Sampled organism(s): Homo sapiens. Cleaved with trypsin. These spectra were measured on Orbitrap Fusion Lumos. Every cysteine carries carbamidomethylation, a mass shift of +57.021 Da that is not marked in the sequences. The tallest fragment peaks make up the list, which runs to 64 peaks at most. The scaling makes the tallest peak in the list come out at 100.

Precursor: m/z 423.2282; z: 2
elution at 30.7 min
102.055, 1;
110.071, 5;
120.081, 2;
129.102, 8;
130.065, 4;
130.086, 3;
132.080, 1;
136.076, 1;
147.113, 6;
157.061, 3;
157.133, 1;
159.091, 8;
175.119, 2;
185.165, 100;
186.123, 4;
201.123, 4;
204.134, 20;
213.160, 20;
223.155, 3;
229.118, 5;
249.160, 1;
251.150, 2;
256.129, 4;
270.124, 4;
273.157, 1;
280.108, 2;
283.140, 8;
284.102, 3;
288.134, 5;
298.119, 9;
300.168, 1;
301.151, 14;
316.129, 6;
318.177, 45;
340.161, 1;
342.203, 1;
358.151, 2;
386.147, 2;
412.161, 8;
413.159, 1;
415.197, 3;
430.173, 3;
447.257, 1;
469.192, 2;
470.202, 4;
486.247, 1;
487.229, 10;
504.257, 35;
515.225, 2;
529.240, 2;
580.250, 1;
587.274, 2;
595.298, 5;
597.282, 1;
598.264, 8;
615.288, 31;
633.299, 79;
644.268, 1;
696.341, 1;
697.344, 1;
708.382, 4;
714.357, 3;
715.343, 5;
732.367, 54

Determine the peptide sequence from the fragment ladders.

Precursor m/z 423.2282 at 2+ works out to 844.442 Da neutral mass.

The y series is read from the C-terminus and starts from water plus a proton (19.018):
y1 147.113: +128.095 = K
y2 204.134: +57.021 = G
y3 318.177: +114.043 = N
y4 504.257: +186.080 = W
y5 633.299: +129.042 = E
y6 732.367: +99.068 = V
Spacing between the final y ion and MH+: 113.08 = L/I

Beginning at a proton (1.007), read the b ions from the N-terminus:
b2 213.160: +212.153 = a mass that would fit L/I + V
b3 342.203: +129.043 = E

Match = IVEWNGK, mass (calc.) = 844.444 Da. The steps do not tell L from I, so the letters chosen there are not shown by the ladders.

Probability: 99%
Identified fragments:
Imm-E: 102.055
y1-H2O: 129.102
y1-NH3: 130.086
y1: 147.113
Imm-W: 159.091
a2: 185.165
y2-H2O: 186.123
internal VE-CO: 201.123
y2: 204.134
b2: 213.160
internal VE: 229.118
internal EW-CO: 288.134
internal EW-H2O: 298.119
y3-H2O: 300.168
y3-NH3: 301.151
internal EW: 316.129
y3: 318.177
b3: 342.203
internal WNG: 358.151
internal EWN-H2O: 412.161
internal VEW: 415.197
internal EWN: 430.173
y4-H2O: 486.247
y4-NH3: 487.229
y4: 504.257
internal VEWN: 529.240
y5-H2O: 615.288
y5: 633.299
y6-H2O: 714.357
y6-NH3: 715.343
y6: 732.367